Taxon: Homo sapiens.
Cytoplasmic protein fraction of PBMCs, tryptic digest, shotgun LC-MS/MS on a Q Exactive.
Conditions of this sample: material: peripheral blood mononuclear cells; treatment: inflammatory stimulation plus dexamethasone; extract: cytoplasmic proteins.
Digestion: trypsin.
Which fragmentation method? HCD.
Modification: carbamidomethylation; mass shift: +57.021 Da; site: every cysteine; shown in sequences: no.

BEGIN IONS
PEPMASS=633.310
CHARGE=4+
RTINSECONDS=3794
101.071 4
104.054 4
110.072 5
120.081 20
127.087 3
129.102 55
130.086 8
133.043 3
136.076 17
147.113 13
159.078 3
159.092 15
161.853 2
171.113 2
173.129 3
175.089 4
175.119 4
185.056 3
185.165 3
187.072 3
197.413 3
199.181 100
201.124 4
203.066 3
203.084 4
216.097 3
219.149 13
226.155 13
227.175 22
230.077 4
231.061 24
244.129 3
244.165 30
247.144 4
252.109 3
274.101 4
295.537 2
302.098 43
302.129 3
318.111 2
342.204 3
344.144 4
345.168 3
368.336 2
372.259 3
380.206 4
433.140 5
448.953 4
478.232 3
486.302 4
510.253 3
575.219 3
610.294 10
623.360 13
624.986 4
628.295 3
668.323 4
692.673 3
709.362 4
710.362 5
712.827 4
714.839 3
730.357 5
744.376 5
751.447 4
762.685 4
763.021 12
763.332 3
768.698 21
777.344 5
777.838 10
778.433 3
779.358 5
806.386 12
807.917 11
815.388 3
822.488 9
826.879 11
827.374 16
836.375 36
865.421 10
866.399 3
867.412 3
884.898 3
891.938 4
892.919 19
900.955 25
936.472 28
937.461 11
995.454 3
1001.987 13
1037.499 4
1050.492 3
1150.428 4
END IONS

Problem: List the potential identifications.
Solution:
1. LLDDAMAADKSDEWFAKHNKPK | 90%

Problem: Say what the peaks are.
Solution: [(104.05, "immonium M"), (110.07, "immonium H"), (120.08, "immonium F"), (129.10, "y1-18"), (130.09, "y1-17"), (147.11, "y1"), (159.09, "immonium W"), (175.09, "int(AM-28)"), (185.06, "int(SD-18)"), (187.07, "int(DA)"), (199.18, "a2"), (203.07, "int(SD)"), (203.08, "int(AM)"), (226.16, "y2-18"), (227.18, "b2"), (231.06, "int(DD)"), (244.13, "int(DK)"), (244.17, "y2"), (252.11, "int(HN)"), (302.10, "int(DDA)"), (318.11, "int(DAM)"), (342.20, "b3"), (344.14, "int(LDD)"), (372.26, "y3"), (433.14, "int(DDAM)"), (486.30, "y4"), (510.25, "b5-18"), (623.36, "y5"), (668.32, "y17^3"), (730.36, "b7"), (751.45, "y6"), (763.02, "b20^3"), (768.70, "y20^3"), (806.39, "y21^3"), (807.92, "y13^2"), (822.49, "y7"), (865.42, "y14^2"), (891.94, "y15-18^2"), (900.96, "y15^2"), (936.47, "y16^2"), (1001.99, "y17^2"), (1037.50, "y18^2")]

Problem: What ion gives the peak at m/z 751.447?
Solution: m/z 751.447 is assigned as y6, that is, the last 6 residues (KHNKPK), charge 1+.